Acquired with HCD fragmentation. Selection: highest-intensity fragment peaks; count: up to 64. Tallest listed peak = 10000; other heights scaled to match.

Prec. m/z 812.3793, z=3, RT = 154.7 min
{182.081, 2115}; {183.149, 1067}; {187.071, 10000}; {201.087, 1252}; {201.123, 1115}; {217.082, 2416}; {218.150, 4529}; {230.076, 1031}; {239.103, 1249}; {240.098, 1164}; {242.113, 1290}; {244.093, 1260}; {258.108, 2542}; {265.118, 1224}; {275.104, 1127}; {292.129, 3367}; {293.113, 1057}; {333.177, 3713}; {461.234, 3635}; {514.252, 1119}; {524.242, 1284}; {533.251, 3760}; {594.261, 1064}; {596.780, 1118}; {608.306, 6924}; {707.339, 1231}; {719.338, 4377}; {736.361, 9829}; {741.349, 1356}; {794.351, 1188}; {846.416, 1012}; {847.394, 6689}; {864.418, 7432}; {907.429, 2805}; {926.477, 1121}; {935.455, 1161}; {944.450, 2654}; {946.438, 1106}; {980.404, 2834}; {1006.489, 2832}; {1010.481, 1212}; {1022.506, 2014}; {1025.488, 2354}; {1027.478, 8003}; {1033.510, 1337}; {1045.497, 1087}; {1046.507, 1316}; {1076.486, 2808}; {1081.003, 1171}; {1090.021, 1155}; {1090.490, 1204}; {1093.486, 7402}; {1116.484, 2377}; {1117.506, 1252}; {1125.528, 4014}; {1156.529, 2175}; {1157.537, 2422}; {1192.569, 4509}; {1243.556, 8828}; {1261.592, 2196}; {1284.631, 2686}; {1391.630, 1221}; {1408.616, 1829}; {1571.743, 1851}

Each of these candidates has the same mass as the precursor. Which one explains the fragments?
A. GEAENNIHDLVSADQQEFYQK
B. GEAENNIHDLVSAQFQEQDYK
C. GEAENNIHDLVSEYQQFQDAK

Candidate C: GEAENNIHDLVSEYQQFQDAK.

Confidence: firm
What each peak is: 218.15 y2, 333.18 y3, 461.23 y4, 608.31 y5, 736.36 y6, 864.42 y7, 1027.48 y8, 514.25 y8 2+, 1156.53 y9, 1243.56 y10, 187.07 b2, 258.11 b3, 980.40 b9, 1093.49 b10, 1192.57 b11, 596.78 b11 2+, 1408.62 b13, 201.12 y2-NH3, 719.34 y6-NH3, 846.42 y7-H2O, 847.39 y7-NH3, 1081.00 y18-NH3 2+, 240.10 b3-H2O, 1261.59 b12-H2O, 201.09 int EA, 217.08 int SE, 244.09 int EN, 265.12 int EY-CO, 275.10 int EY-H2O, 292.13 int YQ, 293.11 int EY, 1157.54 y9 M+1